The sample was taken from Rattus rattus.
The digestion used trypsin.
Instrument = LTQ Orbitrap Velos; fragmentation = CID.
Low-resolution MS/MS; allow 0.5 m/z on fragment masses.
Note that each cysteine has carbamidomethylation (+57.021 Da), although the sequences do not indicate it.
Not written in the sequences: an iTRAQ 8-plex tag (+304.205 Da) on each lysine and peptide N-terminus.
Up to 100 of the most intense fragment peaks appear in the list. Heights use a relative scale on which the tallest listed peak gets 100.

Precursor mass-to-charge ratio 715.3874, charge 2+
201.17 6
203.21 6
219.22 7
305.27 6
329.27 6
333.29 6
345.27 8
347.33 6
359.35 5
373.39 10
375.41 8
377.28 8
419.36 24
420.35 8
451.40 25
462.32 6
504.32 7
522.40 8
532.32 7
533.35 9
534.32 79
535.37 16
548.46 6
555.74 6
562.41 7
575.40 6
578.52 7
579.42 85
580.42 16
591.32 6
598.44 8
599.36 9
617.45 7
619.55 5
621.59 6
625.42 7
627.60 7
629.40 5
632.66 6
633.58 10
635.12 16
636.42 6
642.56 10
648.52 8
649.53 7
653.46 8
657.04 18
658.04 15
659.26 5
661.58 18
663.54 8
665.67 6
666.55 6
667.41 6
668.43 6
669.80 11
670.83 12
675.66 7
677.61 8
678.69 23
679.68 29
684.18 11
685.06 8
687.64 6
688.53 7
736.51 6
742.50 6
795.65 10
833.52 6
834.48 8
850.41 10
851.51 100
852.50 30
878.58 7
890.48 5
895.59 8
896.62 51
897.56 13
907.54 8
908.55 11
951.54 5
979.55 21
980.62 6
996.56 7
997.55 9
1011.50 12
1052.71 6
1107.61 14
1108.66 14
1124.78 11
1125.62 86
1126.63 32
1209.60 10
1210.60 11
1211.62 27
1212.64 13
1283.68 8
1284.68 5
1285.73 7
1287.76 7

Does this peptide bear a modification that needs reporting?
None to report.

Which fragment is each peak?
b1 419.36 | b1 isotope 420.35 | y1 451.40 | y2-H2O 504.32 | y2 522.40 | b2 534.32 | b2 isotope 535.37 | y3-NH3 562.41 | y3 579.42 | y3 isotope 580.42 | b3-H2O 617.45 | b4 736.51 | y5 795.65 | b5-H2O 833.52 | b5-NH3 834.48 | b5 851.51 | b5 isotope 852.50 | y6-H2O 878.58 | b6-H2O 890.48 | y6 896.62 | y6 isotope 897.56 | b6 908.55 | a7 951.54 | b7 979.55 | b7 isotope 980.62 | y7 1011.50

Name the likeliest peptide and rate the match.
NDTTDGAK (confident)

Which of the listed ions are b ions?
b1, b2, b4, b5, b6 and b7.

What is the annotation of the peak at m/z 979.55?
m/z 979.55 is identified as b7, representing the first 7 residues (NDTTDGA), charge 1+.

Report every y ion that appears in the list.
y1, y2, y3, y5, y6 and y7.

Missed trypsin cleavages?
None.